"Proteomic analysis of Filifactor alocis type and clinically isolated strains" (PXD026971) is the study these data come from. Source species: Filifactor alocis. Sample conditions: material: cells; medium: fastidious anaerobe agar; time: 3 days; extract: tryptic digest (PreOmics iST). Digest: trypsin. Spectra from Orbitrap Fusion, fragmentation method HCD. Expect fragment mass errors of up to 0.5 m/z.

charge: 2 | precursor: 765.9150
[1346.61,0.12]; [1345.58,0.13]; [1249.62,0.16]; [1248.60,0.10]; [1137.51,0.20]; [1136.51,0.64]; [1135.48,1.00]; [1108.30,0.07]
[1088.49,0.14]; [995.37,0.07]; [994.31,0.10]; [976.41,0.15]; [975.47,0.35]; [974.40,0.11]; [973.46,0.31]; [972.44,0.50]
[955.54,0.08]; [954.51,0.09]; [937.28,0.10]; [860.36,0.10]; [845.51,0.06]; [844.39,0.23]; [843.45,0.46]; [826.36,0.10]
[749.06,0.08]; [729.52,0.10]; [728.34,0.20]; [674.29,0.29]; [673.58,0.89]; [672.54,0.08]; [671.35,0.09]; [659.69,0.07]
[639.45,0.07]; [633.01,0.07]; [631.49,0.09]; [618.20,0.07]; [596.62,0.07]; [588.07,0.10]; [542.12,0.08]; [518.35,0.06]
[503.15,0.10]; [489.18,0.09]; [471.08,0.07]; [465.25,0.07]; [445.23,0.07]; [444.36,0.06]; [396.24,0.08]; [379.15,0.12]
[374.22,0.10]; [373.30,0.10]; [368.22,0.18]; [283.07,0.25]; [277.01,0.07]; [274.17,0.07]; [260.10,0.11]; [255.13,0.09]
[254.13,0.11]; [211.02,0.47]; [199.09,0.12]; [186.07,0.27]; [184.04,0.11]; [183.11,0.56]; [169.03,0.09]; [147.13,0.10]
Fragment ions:
* 147.13 = y_1 +K
* 260.10 = y_2 +L
* 373.30 = y_3 +L
* 444.36 = y_4 +A
* 671.35 = y_6 +NL
* 728.34 = y_7 +G
* 843.45 = y_8 +D
* 972.44 = y_9 +E
* 1135.48 = y_10 +Y
* 1248.60 = y_11 +L
* 1345.58 = y_12 +P
* 673.58 = y_12++
* 186.07 = b_2 +AN
* 283.07 = b_3 +P
* 396.24 = b_4 +L
* 860.36 = b_8
* 826.36 = y_8-NH3
* 954.51 = y_9-H2O
* 169.03 = b_2-NH3
* 379.15 = b_4-NH3
* 542.12 = b_5-NH3
* 368.22 = a_4
* 729.52 = y_7 iso1
* 844.39 = y_8 iso1
* 973.46 = y_9 iso1
* 1136.51 = y_10 iso1
* 1346.61 = y_12 iso1
Potential peptides:
1) ANPLYEDGNLALLK [almost certain]
PTMs: none; Formula: C69H111N17O22; Theoretical neutral mass: 1529.8090 Da; Error: +4.2 ppm; Backbone bonds with an ion: 11 of 13; Protein match: M18 family aminopeptidase (HMPREF0389_00449, D6GS92); Protein positions: 108-121; Observed mass: 1529.815 Da; Residues the ladder does not order: A1-N2, N9-L10